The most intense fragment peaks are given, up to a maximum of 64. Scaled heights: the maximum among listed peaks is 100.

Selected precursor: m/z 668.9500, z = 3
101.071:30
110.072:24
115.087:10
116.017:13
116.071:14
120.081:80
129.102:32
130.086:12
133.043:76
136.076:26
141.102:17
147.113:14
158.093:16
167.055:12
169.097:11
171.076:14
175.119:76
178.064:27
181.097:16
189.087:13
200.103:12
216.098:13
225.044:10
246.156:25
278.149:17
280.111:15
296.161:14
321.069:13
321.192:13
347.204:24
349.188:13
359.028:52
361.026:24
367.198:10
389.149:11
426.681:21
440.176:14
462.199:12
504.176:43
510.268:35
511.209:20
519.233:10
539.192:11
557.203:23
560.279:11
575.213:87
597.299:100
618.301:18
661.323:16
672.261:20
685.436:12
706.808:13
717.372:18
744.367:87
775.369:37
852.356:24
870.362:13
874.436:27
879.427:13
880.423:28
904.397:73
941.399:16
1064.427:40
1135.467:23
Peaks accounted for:
m/z 120.081: Imm-F
m/z 133.043: Imm-C(cam)
m/z 136.076: Imm-Y
m/z 141.102: a2
m/z 158.093: y1-NH3
m/z 169.097: b2
m/z 175.119: y1
m/z 246.156: y2
m/z 278.149: internal PPT-H2O
m/z 296.161: internal PPT
m/z 321.069: internal C[Carbamidomethyl]C[Carbamidomethyl]
m/z 347.204: y3
m/z 367.198: internal PPTA
m/z 389.149: internal PM[Oxidation]GS
m/z 504.176: internal PM[Oxidation]GSD
m/z 510.268: y4
m/z 557.203: b6-H2O
m/z 575.213: b6
m/z 597.299: y5
m/z 672.261: b7
m/z 706.808: y12-H2O(2+)
m/z 744.367: y6
m/z 852.356: b9-H2O
m/z 870.362: b9
m/z 904.397: y7
m/z 941.399: b10
m/z 1064.427: y8
m/z 1135.467: y9
Potential peptides:
  APM[Oxidation]GSDPPTAC[Carbamidomethyl]C[Carbamidomethyl]FSYTAR, probability 99%
Modifications: oxidation on M3, carbamidomethylation on C11 and carbamidomethylation on C12
Formula: C83H125N23O29S3
Precursor mass error: +5.3 ppm
Share of listed intensity explained: 61%
Bonds covered: 12 of 17
Residues the ladder does not order: A1-P2, M3-D6, P8-T9

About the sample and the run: This one is from Homo sapiens. Sample conditions: material: PBMC culture supernatant; treatment: inflammatory stimulation plus dexamethasone; method: Q Exactive LC-MS/MS. Fragmentation type: HCD.